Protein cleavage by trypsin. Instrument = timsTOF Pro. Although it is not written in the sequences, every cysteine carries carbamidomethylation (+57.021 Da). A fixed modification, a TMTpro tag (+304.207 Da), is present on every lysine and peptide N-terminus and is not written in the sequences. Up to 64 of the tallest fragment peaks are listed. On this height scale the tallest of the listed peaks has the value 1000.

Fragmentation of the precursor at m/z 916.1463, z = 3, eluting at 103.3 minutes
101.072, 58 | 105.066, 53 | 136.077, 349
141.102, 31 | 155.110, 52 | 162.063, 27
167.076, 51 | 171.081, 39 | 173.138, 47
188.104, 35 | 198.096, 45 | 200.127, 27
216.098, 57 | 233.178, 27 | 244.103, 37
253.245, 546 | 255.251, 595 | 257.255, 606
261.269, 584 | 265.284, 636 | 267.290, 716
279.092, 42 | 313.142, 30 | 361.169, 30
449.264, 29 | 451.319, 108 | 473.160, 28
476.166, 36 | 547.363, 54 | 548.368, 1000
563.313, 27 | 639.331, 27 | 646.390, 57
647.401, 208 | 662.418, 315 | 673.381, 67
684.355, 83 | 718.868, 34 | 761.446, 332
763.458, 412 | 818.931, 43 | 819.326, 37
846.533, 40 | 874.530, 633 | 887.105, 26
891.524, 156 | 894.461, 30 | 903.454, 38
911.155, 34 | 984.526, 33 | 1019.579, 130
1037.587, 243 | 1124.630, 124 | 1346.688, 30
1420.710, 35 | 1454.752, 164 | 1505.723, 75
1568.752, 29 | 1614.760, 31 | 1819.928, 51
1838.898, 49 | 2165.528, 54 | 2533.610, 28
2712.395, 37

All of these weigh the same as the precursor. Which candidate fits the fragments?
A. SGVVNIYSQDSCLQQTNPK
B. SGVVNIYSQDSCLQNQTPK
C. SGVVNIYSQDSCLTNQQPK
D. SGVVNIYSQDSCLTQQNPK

Choice A, SGVVNIYSQDSCLQQTNPK. How many b and y ions does each candidate match? 14 for A, 12 for B, 11 for C and 12 for D.

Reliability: 0.99
Interpreted peaks: {"548.368": "y2", "874.530": "b6", "763.458": "y4", "136.077": "immonium Y", "761.446": "b5", "662.418": "y3", "1037.587": "b7", "647.401": "b4", "1454.752": "b11", "891.524": "y5", "1019.579": "y6", "1124.630": "b8", "451.319": "y1", "101.072": "immonium Q", "216.098": "SQ internal", "1838.898": "b14-NH3", "846.533": "a6", "188.104": "SQ-CO internal", "1614.760": "b12", "449.264": "b2"}